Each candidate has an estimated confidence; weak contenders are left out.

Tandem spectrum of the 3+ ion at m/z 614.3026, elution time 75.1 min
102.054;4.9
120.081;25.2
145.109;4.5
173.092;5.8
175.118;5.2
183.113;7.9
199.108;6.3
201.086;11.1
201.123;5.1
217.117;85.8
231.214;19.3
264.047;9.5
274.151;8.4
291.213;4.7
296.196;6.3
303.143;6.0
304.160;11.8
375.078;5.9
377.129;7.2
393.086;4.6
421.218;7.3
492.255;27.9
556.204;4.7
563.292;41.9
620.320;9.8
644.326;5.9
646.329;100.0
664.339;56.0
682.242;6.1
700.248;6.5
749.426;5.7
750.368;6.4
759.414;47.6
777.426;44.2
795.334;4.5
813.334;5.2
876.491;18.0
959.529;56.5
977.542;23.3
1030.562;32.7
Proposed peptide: (itraq4)-EFAATLVTAAEC(mmts)NLPT
Conf.: 99%
Alternatives: nothing close
PTMs: an iTRAQ 4-plex tag on the N-terminus and methylthio (MMTS) blocking on C12
Elemental formula: C77[13C]3H129N18[15N]O26S2
Error: -0.5 ppm
Share of listed intensity explained: 86%
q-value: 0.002
Observed mass: 1839.886 Da
Specificity: one end was not made by the enzyme
Peak labels:
102.054;4.9 (y1-18)
120.081;25.2 (immonium F)
145.109;4.5 (cleaved tag)
173.092;5.8 (internal-AT)
175.118;5.2 (none)
183.113;7.9 (internal-VT-18)
199.108;6.3 (y2-18)
201.086;11.1 (internal-AE)
201.123;5.1 (internal-VT)
217.117;85.8 (y2)
231.214;19.3 (none)
264.047;9.5 (internal-C(mmts)N)
274.151;8.4 (b1)
291.213;4.7 (none)
296.196;6.3 (none)
303.143;6.0 (none)
304.160;11.8 (none)
375.078;5.9 (internal-EC(mmts)N-18)
377.129;7.2 (internal-C(mmts)NL)
393.086;4.6 (internal-EC(mmts)N)
421.218;7.3 (b2)
492.255;27.9 (b3)
556.204;4.7 (none)
563.292;41.9 (b4)
620.320;9.8 (none)
644.326;5.9 (none)
646.329;100.0 (b5-18)
664.339;56.0 (b5)
682.242;6.1 (none)
700.248;6.5 (none)
749.426;5.7 (a6)
750.368;6.4 (none)
759.414;47.6 (b6-18)
777.426;44.2 (b6)
795.334;4.5 (none)
813.334;5.2 (none)
876.491;18.0 (b7)
959.529;56.5 (b8-18)
977.542;23.3 (b8)
1030.562;32.7 (b9-18)

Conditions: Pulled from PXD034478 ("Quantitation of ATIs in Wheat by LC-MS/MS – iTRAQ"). Species listed for the study: Triticum aestivum and Triticum turgidum subsp. durum. Amylase/trypsin inhibitors (ATIs) were silenced in common wheat (Bobwhite, by RNAi) and durum wheat (Svevo, by CRISPR-Cas9 editing), and controls and silenced lines were compared by several LC-MS/MS quantitation approaches. In this iTRAQ dataset each durum or common wheat repetition combined the control cultivar (two channels) and one silenced line (two channels) in a 4-plex, fractionated into 12 high-pH fractions. Sample details: material: wholemeal flour (grain); extract: total extractable protein (50% 1-propanol, Tris-HCl, DTT), tryptic peptides; itraq mix: control cultivar (114, 116) and ATI-silenced line (115, 117). Digestion was done with trypsin. Acquisition was done on Q Exactive HF.